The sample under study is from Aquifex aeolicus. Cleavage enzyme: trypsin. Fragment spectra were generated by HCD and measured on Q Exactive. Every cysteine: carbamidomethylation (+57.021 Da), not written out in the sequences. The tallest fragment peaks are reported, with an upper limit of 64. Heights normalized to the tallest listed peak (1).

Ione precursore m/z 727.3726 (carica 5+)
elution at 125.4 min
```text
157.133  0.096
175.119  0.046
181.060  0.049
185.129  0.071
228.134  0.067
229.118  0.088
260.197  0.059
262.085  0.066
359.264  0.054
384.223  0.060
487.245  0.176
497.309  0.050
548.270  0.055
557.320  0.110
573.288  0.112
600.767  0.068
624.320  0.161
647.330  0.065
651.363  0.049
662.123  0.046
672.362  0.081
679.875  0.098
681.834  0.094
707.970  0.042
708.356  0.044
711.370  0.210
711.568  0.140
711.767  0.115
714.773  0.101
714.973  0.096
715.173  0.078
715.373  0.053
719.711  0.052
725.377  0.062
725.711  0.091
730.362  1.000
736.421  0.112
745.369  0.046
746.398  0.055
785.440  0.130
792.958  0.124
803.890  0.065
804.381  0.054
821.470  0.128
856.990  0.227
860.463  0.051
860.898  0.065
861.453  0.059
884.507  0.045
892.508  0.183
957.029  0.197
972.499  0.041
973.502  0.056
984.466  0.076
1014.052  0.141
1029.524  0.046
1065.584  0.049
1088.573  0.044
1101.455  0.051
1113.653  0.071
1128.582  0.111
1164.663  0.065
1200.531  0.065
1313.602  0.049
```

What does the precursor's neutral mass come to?
The calculation (m/z − 1.00728) × 5 returns 3631.827 Da.

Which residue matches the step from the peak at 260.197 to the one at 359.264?
The step is 99.067; valine (V) has residue mass 99.068 and matches it.

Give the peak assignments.
260.197: y(2)+, 359.264: y(3)+, 624.320: y(11)++, 681.834: y(12)++, 730.362: y(13)++, 487.245: y(13)+++, 803.890: y(14)++, 860.898: y(15)++, 185.129: b(2)+, 384.223: b(4)+, 497.309: b(5)+, 1065.584: b(10)+, 1164.663: b(11)+, 651.363: b(12)++, 679.875: b(13)++, 736.421: b(14)++, 792.958: b(15)++, 821.470: b(16)++, 856.990: b(17)++, 892.508: b(18)++, 957.029: b(19)++, 1014.052: b(20)++, 725.377: b(21)+++, 157.133: a(2)+, 229.118: VE internal, 262.085: NM[Oxidation] internal, 725.711: b(21)+++ M+1

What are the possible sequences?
{"AIAQLKPDVEVHGLIGAAENM[Oxidation]PDGNAYRPDDVIK": "99%"}

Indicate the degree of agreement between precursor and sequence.
With a calculated m/z of 727.3734, the error comes to -1.1 ppm.

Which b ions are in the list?
b2, b4, b5, b10, b11, b12, b13, b14, b15, b16, b17, b18, b19, b20 and b21.

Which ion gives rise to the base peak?
The annotation at m/z 730.362 is y(13)++, which stands for the last 13 residues (PDGNAYRPDDVIK), charge 2+.

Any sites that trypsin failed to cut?
No site was missed.